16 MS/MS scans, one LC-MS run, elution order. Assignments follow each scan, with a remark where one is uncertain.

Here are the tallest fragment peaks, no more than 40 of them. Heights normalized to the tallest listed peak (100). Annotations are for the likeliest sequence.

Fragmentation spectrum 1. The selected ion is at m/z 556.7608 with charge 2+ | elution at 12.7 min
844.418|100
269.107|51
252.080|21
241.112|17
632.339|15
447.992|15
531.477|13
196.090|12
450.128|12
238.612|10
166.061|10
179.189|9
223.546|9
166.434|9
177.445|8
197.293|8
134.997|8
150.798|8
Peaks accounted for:
y_5	632.339
y_7	844.418
b_2	269.107
a_2	241.112
Candidate peptides: {"MHPDQESLR": "90%"}

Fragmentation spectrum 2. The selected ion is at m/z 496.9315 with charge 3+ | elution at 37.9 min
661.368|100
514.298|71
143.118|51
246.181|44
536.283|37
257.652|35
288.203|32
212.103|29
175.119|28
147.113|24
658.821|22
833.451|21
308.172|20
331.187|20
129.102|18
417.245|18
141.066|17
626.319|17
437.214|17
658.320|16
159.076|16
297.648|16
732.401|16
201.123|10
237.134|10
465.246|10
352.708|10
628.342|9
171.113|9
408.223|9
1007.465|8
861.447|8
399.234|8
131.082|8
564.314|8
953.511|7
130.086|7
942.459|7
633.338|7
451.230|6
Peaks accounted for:
y_1	175.119
y_2	288.203
y_3	417.245
y_4	514.298
y_4(2+)	257.652
y_5	628.342
y_8	953.511
b_4	465.246
b_5	536.283
b_6	633.338
b_7	732.401
b_8	861.447
y_3-H2O	399.234
a_2	201.123
a_8	833.451
internal VHA	308.172
internal EVHA	437.214
Candidate peptides: {"VEVHAPVENPELR": "99%"}

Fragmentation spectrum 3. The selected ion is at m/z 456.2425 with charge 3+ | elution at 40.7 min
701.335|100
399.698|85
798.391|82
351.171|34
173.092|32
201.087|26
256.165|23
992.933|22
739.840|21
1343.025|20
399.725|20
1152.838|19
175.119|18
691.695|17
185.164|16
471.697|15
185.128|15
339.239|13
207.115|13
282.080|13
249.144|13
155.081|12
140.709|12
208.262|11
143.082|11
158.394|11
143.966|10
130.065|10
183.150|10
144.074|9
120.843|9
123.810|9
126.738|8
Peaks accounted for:
y_1	175.119
y_5	701.335
y_5(2+)	351.171
y_6	798.391
y_6(2+)	399.698
b_2	201.087
a_2	173.092
internal AA	143.082
internal LA	185.128
internal LAA	256.165
Candidate peptides: {"AELAALPPEYHR": "90%"}

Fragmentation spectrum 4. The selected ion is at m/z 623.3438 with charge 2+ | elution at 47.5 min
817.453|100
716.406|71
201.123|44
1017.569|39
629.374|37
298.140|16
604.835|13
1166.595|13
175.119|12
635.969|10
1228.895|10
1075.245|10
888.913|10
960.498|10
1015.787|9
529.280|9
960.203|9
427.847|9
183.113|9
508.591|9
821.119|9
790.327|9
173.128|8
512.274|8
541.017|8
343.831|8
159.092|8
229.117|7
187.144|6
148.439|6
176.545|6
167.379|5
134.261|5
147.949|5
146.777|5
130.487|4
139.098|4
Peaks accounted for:
y_1	175.119
y_6	629.374
y_7	716.406
y_8	817.453
y_10	1017.569
b_2	229.117
b_3-H2O	298.140
b_5-H2O	512.274
a_2	201.123
Candidate peptides: {"EVSLTSGNAVLR": "90%"}

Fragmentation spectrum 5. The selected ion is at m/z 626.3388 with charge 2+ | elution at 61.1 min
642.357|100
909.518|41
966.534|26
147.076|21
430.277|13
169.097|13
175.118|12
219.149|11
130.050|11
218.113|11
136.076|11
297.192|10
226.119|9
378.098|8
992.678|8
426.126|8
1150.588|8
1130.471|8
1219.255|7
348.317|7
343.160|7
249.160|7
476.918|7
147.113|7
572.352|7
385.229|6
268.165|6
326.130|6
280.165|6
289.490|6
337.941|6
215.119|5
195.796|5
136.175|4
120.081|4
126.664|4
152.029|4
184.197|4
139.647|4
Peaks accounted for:
y_1	175.118
y_4	430.277
y_6	642.357
y_9	909.518
y_10	966.534
b_4	343.160
internal PA	169.097
internal GPA	226.119
internal IGP	268.165
Candidate peptides: {"DGIGPAVPDAALR": "90%"}

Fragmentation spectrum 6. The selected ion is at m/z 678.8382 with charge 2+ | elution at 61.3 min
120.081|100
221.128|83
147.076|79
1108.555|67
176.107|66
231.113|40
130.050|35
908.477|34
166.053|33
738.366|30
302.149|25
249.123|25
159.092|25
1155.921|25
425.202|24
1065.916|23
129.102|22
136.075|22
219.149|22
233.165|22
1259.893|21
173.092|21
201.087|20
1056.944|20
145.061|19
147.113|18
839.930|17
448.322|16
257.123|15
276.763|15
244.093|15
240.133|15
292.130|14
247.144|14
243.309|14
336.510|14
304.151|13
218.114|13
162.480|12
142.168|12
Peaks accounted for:
y_1	147.113
y_3	425.202
y_6	738.366
y_8	908.477
y_10	1108.555
b_2	249.123
y_1-H2O	129.102
b_2-H2O	231.113
b_3-H2O	302.149
a_2	221.128
internal TA	173.092
internal AE	201.087
imm. F	120.081
imm. Y	136.075
Candidate peptides: {"FTAEGIAEIDYK": "90%"}

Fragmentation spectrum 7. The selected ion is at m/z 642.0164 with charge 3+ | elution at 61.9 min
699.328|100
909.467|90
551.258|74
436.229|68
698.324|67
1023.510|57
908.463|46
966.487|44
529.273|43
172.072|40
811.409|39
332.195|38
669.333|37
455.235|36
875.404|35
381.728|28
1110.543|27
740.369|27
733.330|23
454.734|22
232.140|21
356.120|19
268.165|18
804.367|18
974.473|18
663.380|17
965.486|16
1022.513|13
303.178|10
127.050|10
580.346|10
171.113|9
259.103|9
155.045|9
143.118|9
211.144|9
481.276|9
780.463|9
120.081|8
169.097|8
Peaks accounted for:
y_2	303.178
y_4	529.273
y_6	733.330
y_7	804.367
y_8	875.404
y_9	974.473
b_2	171.113
b_3	268.165
y_6-CH4SO	669.333
y_7-CH4SO	740.369
a_2	143.118
Candidate peptides: {"VAPAVVNVTVVAAGM(+15.99)PEQR": "90%"}
Probably co-isolated: GNSGGPLFDGFGR, 2+, precursor 640.81. Ions: b_2 172.072, y_2 232.140, b_3 259.103, y_4 436.229, y_5 551.258, y_6 698.324, y_7 811.409, y_8 908.463, y_9 965.486

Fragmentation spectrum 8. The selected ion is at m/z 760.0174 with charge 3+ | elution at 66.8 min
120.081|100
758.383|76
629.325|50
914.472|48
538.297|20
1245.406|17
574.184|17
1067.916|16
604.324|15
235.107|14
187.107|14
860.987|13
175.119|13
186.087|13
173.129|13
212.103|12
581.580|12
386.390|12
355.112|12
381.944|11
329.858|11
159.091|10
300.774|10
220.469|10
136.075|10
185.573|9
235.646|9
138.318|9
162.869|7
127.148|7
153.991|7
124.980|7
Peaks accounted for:
y_1	175.119
y_4	538.297
y_6	758.383
y_8	914.472
a_2	235.107
internal GQ	186.087
imm. F	120.081
imm. Y	136.075
Candidate peptides: {"DFGQTTAGSANGGAEGVGYYSLR": "60%"}

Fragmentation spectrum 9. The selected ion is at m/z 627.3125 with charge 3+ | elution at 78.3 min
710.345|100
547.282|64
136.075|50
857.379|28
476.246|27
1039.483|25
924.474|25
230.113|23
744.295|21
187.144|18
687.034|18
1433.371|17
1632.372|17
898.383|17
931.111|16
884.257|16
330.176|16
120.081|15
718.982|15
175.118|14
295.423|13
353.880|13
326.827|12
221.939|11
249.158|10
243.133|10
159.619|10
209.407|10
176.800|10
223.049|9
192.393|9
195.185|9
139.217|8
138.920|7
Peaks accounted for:
y_1	175.118
y_4	476.246
y_5	547.282
y_6	710.345
y_8	924.474
b_6	744.295
b_7	857.379
y_3-NH3	330.176
y_4-NH3(2+)	230.113
b_9-H2O	1039.483
internal EL	243.133
imm. F	120.081
imm. Y	136.075
Candidate peptides: {"NTHFDELVTIYAEATR": "90%"}

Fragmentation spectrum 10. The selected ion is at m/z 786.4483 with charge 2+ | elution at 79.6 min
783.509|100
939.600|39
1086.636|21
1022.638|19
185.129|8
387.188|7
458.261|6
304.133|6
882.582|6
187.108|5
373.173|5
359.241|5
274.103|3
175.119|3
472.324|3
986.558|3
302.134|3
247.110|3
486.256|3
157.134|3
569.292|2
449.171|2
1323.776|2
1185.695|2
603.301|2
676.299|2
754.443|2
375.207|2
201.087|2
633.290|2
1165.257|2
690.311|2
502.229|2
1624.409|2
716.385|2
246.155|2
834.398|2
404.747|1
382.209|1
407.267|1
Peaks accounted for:
y_1	175.119
y_2	246.155
y_3	359.241
y_4	472.324
y_7	783.509
y_8	882.582
y_9	939.600
y_10	1086.636
y_11	1185.695
b_2	185.129
b_4	387.188
b_5	486.256
b_6	633.290
b_7	690.311
y_10-CH4SO	1022.638
b_6-CH4SO	569.292
a_2	157.134
a_5	458.261
precursor-CH4SO(2+)	754.443
internal VM(+15.99)	247.110
internal ASD	274.103
internal SDV	302.134
internal VM(+15.99)G	304.133
internal ASDV	373.173
internal SDVM(+15.99)	449.171
Candidate peptides: {"LASDVM(+15.99)GVPTLLLAR": "99%"}

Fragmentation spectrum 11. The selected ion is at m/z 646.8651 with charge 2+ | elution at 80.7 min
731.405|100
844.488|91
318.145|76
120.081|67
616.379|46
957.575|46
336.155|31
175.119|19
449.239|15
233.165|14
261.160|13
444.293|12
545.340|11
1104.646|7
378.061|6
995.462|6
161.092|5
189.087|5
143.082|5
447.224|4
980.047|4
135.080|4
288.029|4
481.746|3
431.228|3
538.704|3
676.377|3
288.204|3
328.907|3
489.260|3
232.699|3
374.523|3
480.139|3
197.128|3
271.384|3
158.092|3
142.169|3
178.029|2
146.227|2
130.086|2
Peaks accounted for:
y_1	175.119
y_2	288.204
y_4	444.293
y_5	545.340
y_6	616.379
y_7	731.405
y_8	844.488
y_9	957.575
y_10	1104.646
b_2	189.087
b_3	336.155
b_4	449.239
y_1-NH3	158.092
b_3-H2O	318.145
b_4-H2O	431.228
a_2	161.092
internal FL-CO	233.165
internal FL	261.160
imm. F	120.081
Candidate peptides: {"STFLIDATGVLR": "99%"}

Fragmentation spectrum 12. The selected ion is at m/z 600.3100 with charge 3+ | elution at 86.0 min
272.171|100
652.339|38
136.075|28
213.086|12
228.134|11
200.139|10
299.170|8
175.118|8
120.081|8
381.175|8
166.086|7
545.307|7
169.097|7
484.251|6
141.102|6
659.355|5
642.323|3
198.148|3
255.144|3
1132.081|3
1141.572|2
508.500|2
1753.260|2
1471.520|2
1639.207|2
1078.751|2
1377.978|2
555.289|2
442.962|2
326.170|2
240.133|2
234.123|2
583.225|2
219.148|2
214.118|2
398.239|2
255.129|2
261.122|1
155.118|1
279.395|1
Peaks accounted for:
y_1	175.118
y_2	272.171
y_4	484.251
y_5	555.289
y_6	652.339
b_2	228.134
b_3	299.170
b_4	398.239
b_6	659.355
y_2-NH3	255.144
b_6-NH3	642.323
a_2	200.139
internal PA-CO	141.102
internal PA	169.097
internal PD	213.086
internal VN	214.118
internal YP	261.122
internal PDL	326.170
internal PAPD	381.175
imm. F	120.081
imm. Y	136.075
Candidate peptides: {"NLAVNFPDLYPAPDPR": "98%"}

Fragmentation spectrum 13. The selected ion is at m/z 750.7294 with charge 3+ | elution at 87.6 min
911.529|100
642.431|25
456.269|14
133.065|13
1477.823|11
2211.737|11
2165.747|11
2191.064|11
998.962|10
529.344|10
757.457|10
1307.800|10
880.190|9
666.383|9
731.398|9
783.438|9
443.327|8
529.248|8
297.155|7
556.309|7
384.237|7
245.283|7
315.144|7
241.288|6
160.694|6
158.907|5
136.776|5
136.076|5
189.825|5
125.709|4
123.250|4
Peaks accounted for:
y_5	529.344
y_6	642.431
y_7	757.457
y_9	911.529
y_9(2+)	456.269
Candidate peptides: {"LNGNEQIEVADGVPGDILAVAR": "60%"}

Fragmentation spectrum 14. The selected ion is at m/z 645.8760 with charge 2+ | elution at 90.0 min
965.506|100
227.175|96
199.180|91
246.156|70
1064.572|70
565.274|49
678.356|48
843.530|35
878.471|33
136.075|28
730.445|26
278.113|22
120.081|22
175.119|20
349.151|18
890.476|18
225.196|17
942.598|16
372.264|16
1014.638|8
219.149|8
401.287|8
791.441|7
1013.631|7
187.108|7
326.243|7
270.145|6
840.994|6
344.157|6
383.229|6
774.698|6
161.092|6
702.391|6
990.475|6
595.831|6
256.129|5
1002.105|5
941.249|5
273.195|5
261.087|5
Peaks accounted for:
y_1	175.119
y_2	246.156
y_5	565.274
y_6	678.356
y_7	791.441
y_8	878.471
y_9	965.506
y_10	1064.572
b_2	227.175
b_3	326.243
y_3-NH3	344.157
a_2	199.180
internal VS	187.108
imm. F	120.081
Candidate peptides: {"LLVSSLLGFDAR": "99%"}

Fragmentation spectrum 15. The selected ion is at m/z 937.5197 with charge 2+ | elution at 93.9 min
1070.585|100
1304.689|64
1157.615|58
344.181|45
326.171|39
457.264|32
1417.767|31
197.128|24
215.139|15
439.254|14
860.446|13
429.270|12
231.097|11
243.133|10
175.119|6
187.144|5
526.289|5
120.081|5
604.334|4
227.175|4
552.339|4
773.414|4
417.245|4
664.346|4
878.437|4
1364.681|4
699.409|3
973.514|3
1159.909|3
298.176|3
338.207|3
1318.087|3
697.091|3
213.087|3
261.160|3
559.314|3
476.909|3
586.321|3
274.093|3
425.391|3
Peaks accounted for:
y_1	175.119
y_3	417.245
y_7	773.414
y_8	860.446
y_10	1070.585
y_11	1157.615
y_12	1304.689
y_13	1417.767
b_2	215.139
b_3	344.181
b_4	457.264
b_2-H2O	197.128
b_3-H2O	326.171
b_4-H2O	439.254
b_5-H2O	552.339
b_6-H2O	699.409
a_2	187.144
a_4	429.270
internal TE-H2O	213.087
internal IL	227.175
internal TE	231.097
internal EI	243.133
internal LF	261.160
internal SPL	298.176
imm. F	120.081
Candidate peptides: {"LTEILFSPLSGVAELER": "99%"}

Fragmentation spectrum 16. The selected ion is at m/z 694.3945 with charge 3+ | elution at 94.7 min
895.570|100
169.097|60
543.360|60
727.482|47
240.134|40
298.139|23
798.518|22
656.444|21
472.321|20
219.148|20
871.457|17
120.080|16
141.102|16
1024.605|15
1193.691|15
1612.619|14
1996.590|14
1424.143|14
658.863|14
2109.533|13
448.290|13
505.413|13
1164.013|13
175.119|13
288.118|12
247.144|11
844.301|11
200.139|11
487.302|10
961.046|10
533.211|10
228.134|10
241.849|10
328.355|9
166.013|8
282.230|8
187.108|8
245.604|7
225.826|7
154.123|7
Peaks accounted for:
y_1	175.119
y_4	472.321
y_5	543.360
y_6	656.444
y_7	727.482
y_8	798.518
y_9	895.570
y_9(2+)	448.290
y_10	1024.605
b_2	247.144
b_8-H2O	871.457
a_2	219.148
internal PA-CO	141.102
internal PA	169.097
internal PAA	240.134
internal TEG	288.118
internal PAE	298.139
imm. F	120.080
Candidate peptides: {"FVLETEGLPAEPAALALLAR": "90%"}

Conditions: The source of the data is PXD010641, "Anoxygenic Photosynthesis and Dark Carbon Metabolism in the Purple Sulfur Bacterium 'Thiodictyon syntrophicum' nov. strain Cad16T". Species sampled: Candidatus Thiodictyon syntrophicum str. Cad16. Purple sulfur bacterium str. Cad16T cultures were incubated in dialysis bags in the Lake Cadagno chemocline for three months. Samples were taken during day (light) and night (dark) to compare the proteome by label-free quantitative proteomics. The sample: strain: Cad16T; genome: GCA_002813775.1; material: cells from in situ dialysis bag culture; medium: autotrophic Pfennig's medium II; setting: Lake Cadagno chemocline, in situ. For digestion, trypsin was used. These are HCD spectra acquired on Q Exactive.